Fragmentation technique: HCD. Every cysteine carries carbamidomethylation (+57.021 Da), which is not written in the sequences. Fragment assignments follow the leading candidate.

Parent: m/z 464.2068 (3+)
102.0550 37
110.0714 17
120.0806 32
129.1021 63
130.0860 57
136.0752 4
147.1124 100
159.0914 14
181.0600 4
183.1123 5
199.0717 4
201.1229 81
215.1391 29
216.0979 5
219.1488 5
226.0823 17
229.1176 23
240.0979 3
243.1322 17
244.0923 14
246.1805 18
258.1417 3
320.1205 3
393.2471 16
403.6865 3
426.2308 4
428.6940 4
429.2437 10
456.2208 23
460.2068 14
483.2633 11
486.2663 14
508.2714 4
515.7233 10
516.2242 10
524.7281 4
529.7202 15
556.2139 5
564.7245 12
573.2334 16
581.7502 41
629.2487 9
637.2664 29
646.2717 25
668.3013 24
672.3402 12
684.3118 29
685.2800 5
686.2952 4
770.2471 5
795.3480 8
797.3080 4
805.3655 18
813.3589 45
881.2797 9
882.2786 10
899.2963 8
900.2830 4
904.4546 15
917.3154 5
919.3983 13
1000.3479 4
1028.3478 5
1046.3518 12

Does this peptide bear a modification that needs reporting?
None.

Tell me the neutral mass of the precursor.
Neutral mass = 3 × (m/z − 1.00728) = 1389.599 Da.

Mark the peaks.
147.1124,y1 +K
246.1805,y2 +V
393.2471,y3 +F
508.2714,y4 +D
668.3013,y5 +C
805.3655,y6 +H
919.3983,y7 +N
460.2068,y7++
524.7281,y8++ +E
581.7502,y9++ +N
646.2717,y10++ +E
229.1176,b2 +VE
129.1021,y1-H2O
130.0860,y1-NH3
515.7233,y8-H2O++
573.2334,y9-NH3++
637.2664,y10-H2O++
201.1229,a2
216.0979,EN-CO internal
226.0823,EN-H2O internal
244.0923,EN internal
102.0550,imm(E)
110.0714,imm(H)
120.0806,imm(F)
516.2242,y8-H2O++ iso1

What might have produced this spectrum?
VENENHCDFVK
Certainty: secure

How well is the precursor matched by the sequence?
The error is +0.2 ppm relative to the theoretical m/z of 464.2067.